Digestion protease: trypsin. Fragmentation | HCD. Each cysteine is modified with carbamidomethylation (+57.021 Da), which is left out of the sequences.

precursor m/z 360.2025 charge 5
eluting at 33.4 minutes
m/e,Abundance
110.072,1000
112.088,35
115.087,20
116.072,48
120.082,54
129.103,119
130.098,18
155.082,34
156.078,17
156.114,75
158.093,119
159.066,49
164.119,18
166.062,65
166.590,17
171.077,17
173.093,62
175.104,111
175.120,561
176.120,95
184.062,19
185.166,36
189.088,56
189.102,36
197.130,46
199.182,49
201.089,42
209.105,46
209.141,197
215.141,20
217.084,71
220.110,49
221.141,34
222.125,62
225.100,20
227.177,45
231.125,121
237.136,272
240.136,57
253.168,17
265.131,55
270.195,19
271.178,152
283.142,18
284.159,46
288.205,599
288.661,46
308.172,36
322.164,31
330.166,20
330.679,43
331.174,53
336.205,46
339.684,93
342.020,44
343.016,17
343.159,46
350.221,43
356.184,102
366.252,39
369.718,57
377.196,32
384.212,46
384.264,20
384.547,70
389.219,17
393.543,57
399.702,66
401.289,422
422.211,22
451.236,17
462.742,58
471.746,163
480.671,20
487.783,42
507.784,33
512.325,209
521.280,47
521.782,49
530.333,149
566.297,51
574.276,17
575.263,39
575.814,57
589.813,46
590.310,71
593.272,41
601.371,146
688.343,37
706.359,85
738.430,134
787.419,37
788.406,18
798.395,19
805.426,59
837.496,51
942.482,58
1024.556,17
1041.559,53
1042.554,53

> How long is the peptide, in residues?
Length: 15 residues.

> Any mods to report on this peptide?
None to report.

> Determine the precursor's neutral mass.
1795.976 Da, obtained as 5 × (m/z − 1.00728).

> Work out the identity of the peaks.
110.072 [imm. H], 112.088 [imm. R-NH3], 158.093 [y1-NH3], 173.093 [int(AE-CO)], 175.120 [y1], 189.088 [int(SE-CO)], 189.102 [b3-H2O++], 199.182 [int(LL-CO)], 201.089 [int(AE)], 209.105 [int(HA)], 209.141 [int(VH-CO)], 217.084 [int(SE)], 225.100 [int(HS)], 227.177 [int(LL)], 237.136 [int(VH)], 240.136 [b2-H2O], 270.195 [y2-H2O], 271.178 [y2-NH3], 288.205 [y2], 308.172 [int(VHA)], 330.166 [int(SEL)], 336.205 [int(VHV)], 350.221 [int(LVH)], 369.718 [y6++], 377.196 [b3-H2O], 384.264 [y3-NH3], 401.289 [y3], 451.236 [int(HAEL)], 471.746 [b8-H2O++], 487.783 [y8++], 512.325 [y4-H2O], 521.280 [b9-H2O++], 521.782 [b9-H2O++ isotope], 530.333 [y4], 589.813 [b10-H2O++], 593.272 [b5-H2O], 601.371 [y5], 706.359 [b6-H2O], 738.430 [y6], 805.426 [b7-H2O], 837.496 [y7], 942.482 [b8-H2O], 1041.559 [b9-H2O], 1042.554 [b9-H2O isotope]

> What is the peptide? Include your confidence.
EKHSELVHVHAELLR
Confidence in the match: firm, 99%

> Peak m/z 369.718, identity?
That peak, m/z 369.718, is y6++: the last 6 residues (HAELLR), charge 2+.

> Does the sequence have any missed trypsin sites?
1, namely after K2.

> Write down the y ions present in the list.
y1, y2, y3, y4, y5, y6, y7 and y8.